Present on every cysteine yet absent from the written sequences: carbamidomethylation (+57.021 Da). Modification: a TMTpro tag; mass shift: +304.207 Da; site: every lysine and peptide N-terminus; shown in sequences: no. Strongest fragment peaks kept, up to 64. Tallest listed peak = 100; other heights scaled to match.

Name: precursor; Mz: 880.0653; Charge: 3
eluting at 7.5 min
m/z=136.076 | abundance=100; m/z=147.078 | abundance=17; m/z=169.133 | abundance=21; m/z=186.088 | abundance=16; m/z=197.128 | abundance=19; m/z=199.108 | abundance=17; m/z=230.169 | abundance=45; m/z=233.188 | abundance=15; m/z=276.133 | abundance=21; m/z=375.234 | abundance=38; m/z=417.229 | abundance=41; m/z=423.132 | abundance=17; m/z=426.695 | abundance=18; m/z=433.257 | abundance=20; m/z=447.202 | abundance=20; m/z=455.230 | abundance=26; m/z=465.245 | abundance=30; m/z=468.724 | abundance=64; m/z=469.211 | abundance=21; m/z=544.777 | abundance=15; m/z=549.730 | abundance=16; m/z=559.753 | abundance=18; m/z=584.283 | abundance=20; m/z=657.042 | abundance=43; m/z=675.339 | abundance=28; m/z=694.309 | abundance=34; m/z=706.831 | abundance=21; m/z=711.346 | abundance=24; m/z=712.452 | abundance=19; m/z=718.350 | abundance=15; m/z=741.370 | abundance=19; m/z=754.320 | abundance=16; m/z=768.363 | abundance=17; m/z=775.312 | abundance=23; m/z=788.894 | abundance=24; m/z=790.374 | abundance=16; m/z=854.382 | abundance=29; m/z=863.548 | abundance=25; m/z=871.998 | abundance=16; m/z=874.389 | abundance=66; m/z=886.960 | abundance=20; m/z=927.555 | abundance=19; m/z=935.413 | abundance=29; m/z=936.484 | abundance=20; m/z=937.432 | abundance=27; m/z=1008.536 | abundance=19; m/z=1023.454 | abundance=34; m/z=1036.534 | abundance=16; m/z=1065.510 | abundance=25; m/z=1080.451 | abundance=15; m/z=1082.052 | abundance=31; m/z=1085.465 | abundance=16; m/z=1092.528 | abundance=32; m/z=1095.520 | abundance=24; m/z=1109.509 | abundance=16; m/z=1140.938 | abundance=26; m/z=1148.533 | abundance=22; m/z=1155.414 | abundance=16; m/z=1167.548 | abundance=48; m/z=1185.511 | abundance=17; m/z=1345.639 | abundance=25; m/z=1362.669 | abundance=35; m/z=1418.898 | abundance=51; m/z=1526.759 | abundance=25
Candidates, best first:
  CGGDGTTCYPVAGTFDANDLSR (0.90)
Calculated monoisotopic mass: 2637.1760 Da
Bonds covered: 8 of 21
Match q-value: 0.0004
From protein: Papilin (PAPLN, O95428)
Protein positions: 175-196
Species: Homo sapiens
Order not shown by the fragments: G2-D4, G5-Y9, P10-A12, G13-T14, A17-D19, L20-R22
Labelled peaks:
- immonium Y, 136.076
- y3, 375.234
- b1, 465.245
- y6, 675.339
- b4, 694.309
- y7, 790.374
- parent-NH3+++, 874.389
- b7-H2O, 935.413
- y8, 937.432
- y10, 1095.520
- y11-H2O, 1148.533
- y13-NH3, 1345.639
- y13, 1362.669

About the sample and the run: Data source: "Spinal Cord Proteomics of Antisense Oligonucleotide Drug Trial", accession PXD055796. The sample under study is from Homo sapiens. Experimental condition: run type: fraction series; material: spinal cord tissue; extract: high-pH reversed-phase peptide fraction; fraction: 54. The sample was digested using trypsin. Acquisition details: instrument Orbitrap Astral, fragmentation HCD.